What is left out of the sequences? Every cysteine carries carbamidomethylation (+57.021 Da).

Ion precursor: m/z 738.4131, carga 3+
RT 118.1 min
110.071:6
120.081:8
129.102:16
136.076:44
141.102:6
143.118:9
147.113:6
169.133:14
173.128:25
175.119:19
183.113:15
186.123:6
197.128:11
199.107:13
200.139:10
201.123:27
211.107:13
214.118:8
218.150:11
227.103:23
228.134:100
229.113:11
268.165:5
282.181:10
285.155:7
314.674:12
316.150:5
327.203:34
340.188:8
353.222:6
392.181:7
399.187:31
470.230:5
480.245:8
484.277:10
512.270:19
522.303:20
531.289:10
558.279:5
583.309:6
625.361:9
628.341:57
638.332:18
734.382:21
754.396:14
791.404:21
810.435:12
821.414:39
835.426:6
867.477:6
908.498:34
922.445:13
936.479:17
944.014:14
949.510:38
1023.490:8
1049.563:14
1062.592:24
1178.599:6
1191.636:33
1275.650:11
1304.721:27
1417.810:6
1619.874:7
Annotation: 120.081 [imm. F]; 169.133 [PV-CO internal]; 175.119 [y1]; 186.123 [NV-CO internal]; 197.128 [PV internal]; 200.139 [a2]; 211.107 [b2-NH3]; 214.118 [NV internal]; 228.134 [b2]; 268.165 [VAP internal]; 285.155 [NVA internal]; 316.150 [SDI internal]; 327.203 [b3]; 399.187 [PVSD internal]; 512.270 [PVSDI internal]; 522.303 [y4]; 734.382 [y6]; 810.435 [y14 2+]; 821.414 [y7]; 908.498 [y16 2+]; 944.014 [y17 2+]; 949.510 [y8]; 1062.592 [y9]; 1191.636 [y10]; 1304.721 [y11]; 1417.810 [y12]; 1619.874 [y14]
Top candidate: LNVAPVSDIIEIKSPDTFVR (prob. 99%)
Elemental formula: C100H165N25O31 | Theoretical neutral mass: 2212.2103 Da | Precursor error: +3.2 ppm | From protein: Electron transfer flavoprotein subunit alpha, mitochondrial (Etfa, Q99LC5)
Probable co-eluting peptide: DLYANTVLSGGTTMYPGIADR (3+), giving 392.181 [b3]; 531.289 [y5]; 628.341 [y6]; 791.404 [y7]; 922.445 [y8]; 1023.490 [y9]

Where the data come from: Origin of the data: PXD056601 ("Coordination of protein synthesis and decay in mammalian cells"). Biological source: Mus musculus. The protein sample was treated with trypsin for digestion. Mass spectrometer Orbitrap Exploris 480, fragmentation HCD.